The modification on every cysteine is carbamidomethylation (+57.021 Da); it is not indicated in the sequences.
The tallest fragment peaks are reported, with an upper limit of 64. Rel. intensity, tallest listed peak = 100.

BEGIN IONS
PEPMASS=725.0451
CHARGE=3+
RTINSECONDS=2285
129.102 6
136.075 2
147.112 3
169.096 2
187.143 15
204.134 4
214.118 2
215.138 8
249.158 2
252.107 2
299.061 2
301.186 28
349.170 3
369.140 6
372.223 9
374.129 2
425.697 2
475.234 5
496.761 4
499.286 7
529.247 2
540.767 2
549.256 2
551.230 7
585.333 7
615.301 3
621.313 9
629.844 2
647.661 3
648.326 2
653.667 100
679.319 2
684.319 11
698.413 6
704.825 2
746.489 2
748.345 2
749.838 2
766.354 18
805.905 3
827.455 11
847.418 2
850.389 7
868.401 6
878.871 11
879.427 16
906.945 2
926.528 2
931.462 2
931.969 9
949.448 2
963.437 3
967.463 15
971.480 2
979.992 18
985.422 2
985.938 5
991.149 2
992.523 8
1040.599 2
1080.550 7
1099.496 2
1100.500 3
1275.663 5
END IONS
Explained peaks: 129.10 y1-H2O, 147.11 y1, 187.14 a2, 215.14 b2, 349.17 y3, 496.76 y9++, 551.23 y5, 621.31 y18+++, 653.67 y19+++, 679.32 y6, 748.35 y7-H2O, 766.35 y7, 847.42 y16++, 879.43 y8, 931.46 y18++, 971.48 y19-NH3++, 979.99 y19++, 992.52 y9, 1275.66 y12
Proposed sequence: TLPPATSTEPSVILSKSDSDK
Assignment confidence: 99%
Competing matches: n/a
Elemental formula: C93H157N23O36 | Calculated monoisotopic mass: 2172.1162 Da | Backbone bonds with an ion: 11 of 20 | Protein: Protein LYRIC (MTDH, Q86UE4) | Position in protein: 511-531 | Neutral mass: 2172.113 Da | Order not fixed by the main ion series: T1-L2, P4-A5, T6-E9, P10-V12, S17-D18, S19-D20

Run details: The sample derives from Homo sapiens. Proteins were proteolysed with trypsin. Fragmentation mode: HCD.